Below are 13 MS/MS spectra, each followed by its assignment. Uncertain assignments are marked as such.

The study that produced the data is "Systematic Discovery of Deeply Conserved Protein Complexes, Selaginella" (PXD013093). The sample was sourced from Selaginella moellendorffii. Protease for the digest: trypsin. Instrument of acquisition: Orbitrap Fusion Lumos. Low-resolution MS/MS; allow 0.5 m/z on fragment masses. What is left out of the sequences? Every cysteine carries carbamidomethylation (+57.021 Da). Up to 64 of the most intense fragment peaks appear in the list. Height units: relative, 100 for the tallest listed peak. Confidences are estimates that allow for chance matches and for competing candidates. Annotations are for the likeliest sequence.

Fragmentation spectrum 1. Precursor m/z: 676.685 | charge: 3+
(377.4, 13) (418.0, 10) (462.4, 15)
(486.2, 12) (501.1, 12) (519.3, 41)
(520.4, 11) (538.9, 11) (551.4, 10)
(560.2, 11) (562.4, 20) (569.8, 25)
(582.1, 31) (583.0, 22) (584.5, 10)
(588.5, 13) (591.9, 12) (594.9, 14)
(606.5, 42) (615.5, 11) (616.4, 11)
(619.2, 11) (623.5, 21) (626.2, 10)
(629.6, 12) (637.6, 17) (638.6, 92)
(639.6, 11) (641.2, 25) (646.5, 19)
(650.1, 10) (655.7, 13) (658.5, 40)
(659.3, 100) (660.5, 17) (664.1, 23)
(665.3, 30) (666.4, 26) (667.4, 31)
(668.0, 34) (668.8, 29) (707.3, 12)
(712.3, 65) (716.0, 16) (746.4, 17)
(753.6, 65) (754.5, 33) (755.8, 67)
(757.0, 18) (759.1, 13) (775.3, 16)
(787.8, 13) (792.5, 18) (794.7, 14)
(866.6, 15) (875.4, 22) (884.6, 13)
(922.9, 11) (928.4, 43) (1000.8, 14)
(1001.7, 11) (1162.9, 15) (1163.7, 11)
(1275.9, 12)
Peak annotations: 462.4: y4; 519.3: y5; 606.5: y6; 753.6: y7; 377.4: y7++; 866.6: y8; 707.3: y14++; 922.9: y18++; 616.4: b6; 928.4: b10; 582.1: b12++; 1275.9: b13; 638.6: b13++; 712.3: b14++; 755.8: b15++; 629.6: b13-H2O++; 588.5: y6-H2O or a6; 520.4: y5 isotope; 754.5: y7 isotope
Proposed peptide: IANSTEAGLAAYLFSGSISR [90%]
Chemical formula: C89H142N24O30
Backbone bonds with an ion: 8 of 19

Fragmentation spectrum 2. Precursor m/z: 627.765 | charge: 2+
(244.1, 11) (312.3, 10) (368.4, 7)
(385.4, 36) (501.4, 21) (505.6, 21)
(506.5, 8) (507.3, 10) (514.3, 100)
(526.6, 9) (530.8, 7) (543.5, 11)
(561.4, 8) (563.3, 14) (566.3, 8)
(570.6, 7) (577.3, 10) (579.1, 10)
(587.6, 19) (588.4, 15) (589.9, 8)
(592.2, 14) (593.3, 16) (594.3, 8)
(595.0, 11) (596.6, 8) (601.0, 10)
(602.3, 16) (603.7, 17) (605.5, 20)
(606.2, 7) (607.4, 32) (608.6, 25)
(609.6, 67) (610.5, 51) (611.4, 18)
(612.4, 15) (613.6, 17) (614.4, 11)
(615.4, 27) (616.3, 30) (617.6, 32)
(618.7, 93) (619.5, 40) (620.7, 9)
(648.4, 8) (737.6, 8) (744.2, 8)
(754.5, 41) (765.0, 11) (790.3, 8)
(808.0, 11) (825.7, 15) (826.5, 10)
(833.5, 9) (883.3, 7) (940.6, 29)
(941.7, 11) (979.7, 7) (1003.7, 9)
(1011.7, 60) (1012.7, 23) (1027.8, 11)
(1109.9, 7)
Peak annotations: 506.5: y4; 607.4: y5; 754.5: y6; 825.7: y7; 940.6: y8; 1011.7: y9; 501.4: b5; 648.4: b6; 833.5: b8-NH3; 618.7: parent-H2O++; 941.7: y8 isotope; 1012.7: y9 isotope
Proposed peptide: NEADAFTTDDR [99%]
Chemical formula: C50H75N15O23
Backbone bonds with an ion: 6 of 10

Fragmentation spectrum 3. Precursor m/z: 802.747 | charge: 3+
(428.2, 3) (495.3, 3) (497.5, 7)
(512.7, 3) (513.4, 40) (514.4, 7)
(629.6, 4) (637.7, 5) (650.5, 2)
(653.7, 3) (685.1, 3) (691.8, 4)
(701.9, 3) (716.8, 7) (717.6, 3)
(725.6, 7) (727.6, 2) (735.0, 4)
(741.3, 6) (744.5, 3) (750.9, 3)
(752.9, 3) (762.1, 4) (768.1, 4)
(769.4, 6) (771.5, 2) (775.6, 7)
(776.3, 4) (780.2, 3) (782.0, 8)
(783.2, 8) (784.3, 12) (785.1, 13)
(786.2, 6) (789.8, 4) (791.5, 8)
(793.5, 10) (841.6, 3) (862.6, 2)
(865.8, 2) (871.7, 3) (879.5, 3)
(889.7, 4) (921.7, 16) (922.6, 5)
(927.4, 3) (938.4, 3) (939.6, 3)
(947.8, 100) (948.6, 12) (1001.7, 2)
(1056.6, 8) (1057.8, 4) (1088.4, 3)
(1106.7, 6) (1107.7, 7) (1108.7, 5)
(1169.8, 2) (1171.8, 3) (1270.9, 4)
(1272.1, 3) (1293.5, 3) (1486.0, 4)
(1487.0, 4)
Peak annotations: 513.4: y5; 725.6: y7; 921.7: y9; 1056.6: b10; 1169.8: b11; 1270.9: b12; 1486.0: b14; 841.6: b16++; 947.8: b18++; 514.4: y5 isotope; 922.6: y9 isotope; 1272.1: b12 isotope; 1487.0: b14 isotope
Proposed peptide: RGDGGELELELTSKPVPDPSPGR [99%]
Chemical formula: C102H168N30O37
Backbone bonds with an ion: 6 of 22

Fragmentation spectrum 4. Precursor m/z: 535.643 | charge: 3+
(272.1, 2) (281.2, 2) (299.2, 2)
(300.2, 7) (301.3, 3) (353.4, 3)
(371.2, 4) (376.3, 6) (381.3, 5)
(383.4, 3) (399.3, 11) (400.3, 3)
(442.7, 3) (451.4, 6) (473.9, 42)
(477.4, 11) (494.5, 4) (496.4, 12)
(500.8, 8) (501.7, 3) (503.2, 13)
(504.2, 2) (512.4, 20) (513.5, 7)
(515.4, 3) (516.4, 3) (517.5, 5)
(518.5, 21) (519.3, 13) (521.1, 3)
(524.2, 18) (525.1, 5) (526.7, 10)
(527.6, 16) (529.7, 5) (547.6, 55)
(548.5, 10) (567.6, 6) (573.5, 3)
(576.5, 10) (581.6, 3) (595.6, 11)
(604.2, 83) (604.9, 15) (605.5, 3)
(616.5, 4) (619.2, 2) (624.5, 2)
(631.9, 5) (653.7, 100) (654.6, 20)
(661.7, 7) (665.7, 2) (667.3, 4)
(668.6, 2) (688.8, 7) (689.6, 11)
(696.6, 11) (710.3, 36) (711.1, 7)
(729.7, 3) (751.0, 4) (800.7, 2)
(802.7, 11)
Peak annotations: 496.4: y4; 547.6: y11++; 604.2: y12++; 653.7: y13++; 710.3: y14++; 473.9: y14+++; 300.2: b3; 399.3: b4; 512.4: b5; 526.7: b11++; 400.3: b4 isotope; 513.5: b5 isotope
Proposed peptide: ADIVIPVGTVSGLHAR [90%]
Chemical formula: C71H121N21O21
Backbone bonds with an ion: 6 of 15

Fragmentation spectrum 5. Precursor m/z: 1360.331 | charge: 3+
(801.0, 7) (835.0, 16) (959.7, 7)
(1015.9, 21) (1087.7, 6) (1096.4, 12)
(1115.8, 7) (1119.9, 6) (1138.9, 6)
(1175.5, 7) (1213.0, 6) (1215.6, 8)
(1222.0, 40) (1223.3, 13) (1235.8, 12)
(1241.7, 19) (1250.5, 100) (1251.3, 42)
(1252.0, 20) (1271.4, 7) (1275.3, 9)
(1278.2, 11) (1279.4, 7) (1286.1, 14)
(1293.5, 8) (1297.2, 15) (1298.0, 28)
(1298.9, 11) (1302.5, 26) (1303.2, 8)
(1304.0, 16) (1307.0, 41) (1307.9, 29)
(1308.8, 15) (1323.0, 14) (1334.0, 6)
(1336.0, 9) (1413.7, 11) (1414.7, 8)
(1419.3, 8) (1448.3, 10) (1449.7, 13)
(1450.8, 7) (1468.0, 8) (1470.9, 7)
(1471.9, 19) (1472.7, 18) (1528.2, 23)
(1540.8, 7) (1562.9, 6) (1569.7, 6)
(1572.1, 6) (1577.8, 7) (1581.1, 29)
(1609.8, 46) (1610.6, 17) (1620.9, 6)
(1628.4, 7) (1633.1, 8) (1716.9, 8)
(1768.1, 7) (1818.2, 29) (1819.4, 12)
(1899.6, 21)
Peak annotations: 1215.6: y11; 1115.8: y21++; 1222.0: y23++; 1250.5: y24++; 1307.0: y25++; 1413.7: y27++; 1528.2: y29++; 1449.7: b13-H2O; 1562.9: b14-H2O; 1620.9: b15-NH3; 1450.8: b13-H2O isotope
Proposed peptide: NPAYSDTLYIDTLIGPDTVNTM[+15.9949]PGNALEAFVDHGTLAR [60%]

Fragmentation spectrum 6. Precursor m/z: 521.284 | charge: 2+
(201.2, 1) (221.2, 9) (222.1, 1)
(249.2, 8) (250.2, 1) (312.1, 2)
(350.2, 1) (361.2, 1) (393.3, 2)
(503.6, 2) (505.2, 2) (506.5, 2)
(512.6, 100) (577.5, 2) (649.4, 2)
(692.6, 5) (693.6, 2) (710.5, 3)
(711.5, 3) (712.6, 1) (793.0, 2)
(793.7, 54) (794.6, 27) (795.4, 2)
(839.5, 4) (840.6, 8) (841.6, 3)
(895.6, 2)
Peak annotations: 506.5: y4; 692.6: y6; 793.7: y7; 249.2: b2; 221.2: a2; 512.6: parent-H2O++; 693.6: y6 isotope; 794.6: y7 isotope
Proposed peptide: TFTDAIFVK [99%]
Chemical formula: C50H76N10O14
Backbone bonds with an ion: 3 of 8

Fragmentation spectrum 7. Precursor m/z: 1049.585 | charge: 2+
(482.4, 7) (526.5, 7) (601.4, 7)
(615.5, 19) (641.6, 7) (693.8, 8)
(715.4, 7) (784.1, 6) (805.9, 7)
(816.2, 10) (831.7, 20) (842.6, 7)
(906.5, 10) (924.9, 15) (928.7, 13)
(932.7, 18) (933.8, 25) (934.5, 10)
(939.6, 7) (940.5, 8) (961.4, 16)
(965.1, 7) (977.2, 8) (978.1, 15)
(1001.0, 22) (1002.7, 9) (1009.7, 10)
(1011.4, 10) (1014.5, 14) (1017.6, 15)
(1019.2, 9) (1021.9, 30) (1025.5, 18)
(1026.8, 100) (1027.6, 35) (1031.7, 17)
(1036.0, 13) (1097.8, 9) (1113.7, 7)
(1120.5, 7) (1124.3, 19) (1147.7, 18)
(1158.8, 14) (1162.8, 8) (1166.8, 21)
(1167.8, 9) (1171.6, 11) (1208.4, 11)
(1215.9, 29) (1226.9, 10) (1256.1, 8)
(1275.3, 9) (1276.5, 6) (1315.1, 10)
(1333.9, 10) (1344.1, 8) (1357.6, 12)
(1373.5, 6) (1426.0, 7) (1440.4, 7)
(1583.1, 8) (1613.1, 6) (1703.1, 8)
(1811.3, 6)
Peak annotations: 615.5: y5; 831.7: y7; 932.7: y8; 1158.8: y10; 1215.9: y11; 526.5: b5; 940.5: b9; 1166.8: b11; 1583.1: b15; 1811.3: b17; 1426.0: y13-H2O; 1167.8: b11 isotope
Proposed peptide: IDIIAEDLGIITTDVVELR [90%]
Chemical formula: C93H160N22O32
Backbone bonds with an ion: 8 of 18

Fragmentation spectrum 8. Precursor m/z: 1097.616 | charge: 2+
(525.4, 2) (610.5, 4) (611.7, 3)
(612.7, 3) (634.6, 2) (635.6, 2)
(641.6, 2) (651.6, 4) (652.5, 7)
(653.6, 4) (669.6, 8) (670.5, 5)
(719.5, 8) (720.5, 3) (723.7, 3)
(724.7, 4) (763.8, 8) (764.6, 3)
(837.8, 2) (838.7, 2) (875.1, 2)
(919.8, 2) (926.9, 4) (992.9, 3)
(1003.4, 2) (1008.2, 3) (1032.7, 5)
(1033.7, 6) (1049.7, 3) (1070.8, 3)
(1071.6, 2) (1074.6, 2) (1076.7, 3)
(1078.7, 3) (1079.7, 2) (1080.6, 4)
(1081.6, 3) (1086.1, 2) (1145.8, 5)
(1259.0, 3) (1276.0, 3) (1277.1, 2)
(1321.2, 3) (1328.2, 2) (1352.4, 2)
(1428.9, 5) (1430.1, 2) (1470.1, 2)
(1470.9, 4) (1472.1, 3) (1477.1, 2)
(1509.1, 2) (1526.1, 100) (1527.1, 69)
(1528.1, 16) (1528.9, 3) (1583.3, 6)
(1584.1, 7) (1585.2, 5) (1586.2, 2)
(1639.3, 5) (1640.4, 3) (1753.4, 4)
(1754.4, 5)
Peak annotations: 719.5: y7; 1428.9: y13; 1526.1: y14; 763.8: y14++; 669.6: b7; 1049.7: b10; 1276.0: b12; 651.6: b7-H2O; 652.5: b7-NH3; 641.6: a7; 653.6: b7-NH3 isotope; 720.5: y7 isotope; 1277.1: b12 isotope; 1430.1: y13 isotope; 1527.1: y14 isotope
Proposed peptide: VGSVVNLPPWILTVAASSIDR [90%]
Chemical formula: C100H164N26O29
Backbone bonds with an ion: 5 of 20

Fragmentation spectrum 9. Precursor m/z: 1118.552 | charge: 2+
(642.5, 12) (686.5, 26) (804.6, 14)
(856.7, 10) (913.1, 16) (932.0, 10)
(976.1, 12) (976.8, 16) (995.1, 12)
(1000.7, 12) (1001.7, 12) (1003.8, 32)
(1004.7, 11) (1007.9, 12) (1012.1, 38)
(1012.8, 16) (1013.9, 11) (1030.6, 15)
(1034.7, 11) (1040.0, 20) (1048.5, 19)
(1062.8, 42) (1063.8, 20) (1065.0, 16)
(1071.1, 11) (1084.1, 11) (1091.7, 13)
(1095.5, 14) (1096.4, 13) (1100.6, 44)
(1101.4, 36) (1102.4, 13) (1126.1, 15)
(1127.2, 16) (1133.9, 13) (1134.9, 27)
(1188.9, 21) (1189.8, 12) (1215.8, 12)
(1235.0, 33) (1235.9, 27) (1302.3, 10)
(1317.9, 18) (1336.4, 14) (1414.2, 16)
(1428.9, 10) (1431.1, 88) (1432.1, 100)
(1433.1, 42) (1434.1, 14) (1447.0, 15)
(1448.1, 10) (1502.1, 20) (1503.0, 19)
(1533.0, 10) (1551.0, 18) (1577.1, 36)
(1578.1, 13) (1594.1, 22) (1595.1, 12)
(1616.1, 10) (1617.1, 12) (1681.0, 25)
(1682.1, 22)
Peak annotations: 686.5: y6; 856.7: y8; 1003.8: y9; 1188.9: y11; 1317.9: y12; 1447.0: y13; 1594.1: y14; 1681.0: y15; 1048.5: b11; 1551.0: b16; 1428.9: y13-H2O; 1215.8: b13-H2O; 1533.0: b16-H2O; 1004.7: y9 isotope; 1189.8: y11 isotope; 1448.1: y13 isotope; 1595.1: y14 isotope; 1682.1: y15 isotope
Proposed peptide: SAGLGGLSFEEGQFAVFGYATK [90%]
Chemical formula: C103H150N24O32
Backbone bonds with an ion: 8 of 21

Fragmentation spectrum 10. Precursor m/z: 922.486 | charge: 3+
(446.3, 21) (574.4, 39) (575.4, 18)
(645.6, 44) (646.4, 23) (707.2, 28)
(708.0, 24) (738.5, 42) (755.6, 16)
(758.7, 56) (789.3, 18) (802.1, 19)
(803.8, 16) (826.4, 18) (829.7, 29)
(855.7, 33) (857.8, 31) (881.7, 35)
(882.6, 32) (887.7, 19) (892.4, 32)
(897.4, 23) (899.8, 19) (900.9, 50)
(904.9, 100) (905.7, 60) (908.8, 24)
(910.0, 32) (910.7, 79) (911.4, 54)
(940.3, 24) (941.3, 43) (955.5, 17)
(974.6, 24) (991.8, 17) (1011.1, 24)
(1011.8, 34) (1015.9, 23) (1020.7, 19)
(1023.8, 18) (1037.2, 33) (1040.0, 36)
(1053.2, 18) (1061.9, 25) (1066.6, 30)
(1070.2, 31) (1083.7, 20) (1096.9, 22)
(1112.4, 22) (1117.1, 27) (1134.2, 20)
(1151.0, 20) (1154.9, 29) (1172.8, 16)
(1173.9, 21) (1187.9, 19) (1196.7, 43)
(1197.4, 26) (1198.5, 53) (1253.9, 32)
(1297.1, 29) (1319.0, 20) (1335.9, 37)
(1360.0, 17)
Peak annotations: 446.3: y4; 574.4: y5; 645.6: y6; 758.7: y7; 829.7: y8; 900.9: y9; 1172.8: y12; 1335.9: y13; 755.6: b7; 1360.0: b13; 826.4: b16++; 1096.9: b22++; 1154.9: y12-H2O; 1020.7: b10-H2O; 707.2: b14-H2O++; 575.4: y5 isotope
Proposed peptide: QIDDGLIAVIYASAYGNTAALAQAISR [90%]
Chemical formula: C122H197N33O40
Backbone bonds with an ion: 11 of 26

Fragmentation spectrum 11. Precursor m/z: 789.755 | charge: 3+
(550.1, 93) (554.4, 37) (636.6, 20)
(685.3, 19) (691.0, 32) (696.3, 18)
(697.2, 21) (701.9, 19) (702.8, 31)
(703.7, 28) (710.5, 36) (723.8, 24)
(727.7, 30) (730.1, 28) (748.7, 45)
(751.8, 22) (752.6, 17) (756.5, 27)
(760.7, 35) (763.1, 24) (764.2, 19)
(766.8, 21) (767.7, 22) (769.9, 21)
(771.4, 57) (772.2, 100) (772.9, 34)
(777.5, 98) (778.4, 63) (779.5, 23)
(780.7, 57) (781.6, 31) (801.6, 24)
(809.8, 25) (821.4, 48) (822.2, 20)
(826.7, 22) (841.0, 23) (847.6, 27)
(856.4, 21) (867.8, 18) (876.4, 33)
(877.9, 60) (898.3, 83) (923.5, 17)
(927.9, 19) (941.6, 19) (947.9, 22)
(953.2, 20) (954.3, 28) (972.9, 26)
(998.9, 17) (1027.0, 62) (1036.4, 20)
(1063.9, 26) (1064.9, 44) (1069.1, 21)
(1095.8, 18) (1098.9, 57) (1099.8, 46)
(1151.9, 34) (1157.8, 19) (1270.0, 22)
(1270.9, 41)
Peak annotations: 801.6: y8; 550.1: y11++; 771.4: y15++; 821.4: y16++; 877.9: y17++; 1098.9: y21++; 941.6: b9; 923.5: b9-H2O
Proposed peptide: GNVDEVIVDSQIPLSGVNSVIGR [90%]
Chemical formula: C101H171N29O36
Backbone bonds with an ion: 7 of 22

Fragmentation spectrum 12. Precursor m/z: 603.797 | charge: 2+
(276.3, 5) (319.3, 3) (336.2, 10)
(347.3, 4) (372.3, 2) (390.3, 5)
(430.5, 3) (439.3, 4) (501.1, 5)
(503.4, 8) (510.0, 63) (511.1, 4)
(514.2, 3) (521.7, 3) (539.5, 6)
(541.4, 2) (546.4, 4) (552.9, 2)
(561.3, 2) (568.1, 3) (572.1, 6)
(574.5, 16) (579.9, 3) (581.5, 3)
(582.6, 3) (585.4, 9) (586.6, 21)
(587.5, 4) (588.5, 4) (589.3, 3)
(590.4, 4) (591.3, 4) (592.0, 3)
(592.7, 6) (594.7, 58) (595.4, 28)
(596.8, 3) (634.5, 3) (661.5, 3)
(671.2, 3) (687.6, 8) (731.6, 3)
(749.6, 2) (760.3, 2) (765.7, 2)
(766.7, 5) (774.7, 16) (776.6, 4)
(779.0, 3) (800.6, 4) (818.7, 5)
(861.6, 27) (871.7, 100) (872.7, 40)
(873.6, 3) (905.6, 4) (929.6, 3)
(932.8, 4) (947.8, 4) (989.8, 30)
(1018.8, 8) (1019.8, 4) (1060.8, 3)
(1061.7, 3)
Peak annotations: 774.7: y7; 871.7: y8; 1018.8: y9; 510.0: y9++; 336.2: b3; 731.6: b7; 1060.8: b10; 586.6: y5-H2O; 585.4: b6-H2O; 929.6: b9-H2O; 594.7: parent-H2O++; 872.7: y8 isotope; 1019.8: y9 isotope
Proposed peptide: GMM[+15.9949]PGIQDTLK [90%]
Chemical formula: C50H87N13O17S2
Backbone bonds with an ion: 5 of 10

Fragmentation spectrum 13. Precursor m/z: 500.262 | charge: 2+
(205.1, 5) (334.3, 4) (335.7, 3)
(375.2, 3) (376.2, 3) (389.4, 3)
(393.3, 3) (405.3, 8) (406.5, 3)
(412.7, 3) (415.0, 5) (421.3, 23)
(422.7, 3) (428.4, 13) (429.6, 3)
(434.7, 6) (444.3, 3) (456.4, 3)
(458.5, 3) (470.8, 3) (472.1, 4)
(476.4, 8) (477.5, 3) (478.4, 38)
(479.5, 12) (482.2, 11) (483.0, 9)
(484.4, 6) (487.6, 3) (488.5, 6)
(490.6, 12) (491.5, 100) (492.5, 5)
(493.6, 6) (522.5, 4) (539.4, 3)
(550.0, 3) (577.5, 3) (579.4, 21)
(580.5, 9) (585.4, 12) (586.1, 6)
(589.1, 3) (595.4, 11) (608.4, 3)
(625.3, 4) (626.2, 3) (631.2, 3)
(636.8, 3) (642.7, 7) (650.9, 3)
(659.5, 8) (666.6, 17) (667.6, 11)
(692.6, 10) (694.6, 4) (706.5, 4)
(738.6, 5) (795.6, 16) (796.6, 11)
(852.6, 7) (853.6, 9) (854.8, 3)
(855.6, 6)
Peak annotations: 522.5: y4; 579.4: y5; 692.6: y6; 855.6: y7; 428.4: y7++; 421.3: b4; 478.4: b5; 738.6: b7; 853.6: b8; 491.5: parent-H2O++; 479.5: b5 isotope; 580.5: y5 isotope; 854.8: b8 isotope
Proposed peptide: GSYLGFIDK [99%]
Chemical formula: C47H70N10O14
Backbone bonds with an ion: 6 of 8